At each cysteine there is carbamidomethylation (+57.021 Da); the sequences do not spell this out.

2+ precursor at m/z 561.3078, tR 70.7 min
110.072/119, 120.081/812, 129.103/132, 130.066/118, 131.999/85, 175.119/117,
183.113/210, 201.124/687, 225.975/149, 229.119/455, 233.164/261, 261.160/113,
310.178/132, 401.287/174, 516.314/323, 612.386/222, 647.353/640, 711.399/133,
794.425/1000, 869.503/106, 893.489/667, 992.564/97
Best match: EVVFMDLLR
Estimated confidence: confident
Molecular formula: C51H84N12O14S
Theoretical neutral mass: 1120.5951 Da
Bond coverage: 7 of 8
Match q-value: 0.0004
Neutral mass: 1120.601 Da
Matched peaks: 794.425 = y_6, 120.081 = immonium F, 201.124 = a_2, 893.489 = y_7, 647.353 = y_5, 229.119 = b_2, 516.314 = y_4, 401.287 = y_3, 310.178 = b_3-H2O, 175.119 = y_1, 992.564 = y_8

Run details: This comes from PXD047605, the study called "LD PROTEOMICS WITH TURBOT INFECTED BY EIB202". The sample is from Scophthalmus maximus. Experimental condition: material: liver lipid droplets; time: 48 hours post-injection; treatment: PBS injection (control). The digest was prepared with trypsin. The peptide ions were fragmented by HCD; the mass spectrometer was Q Exactive HF.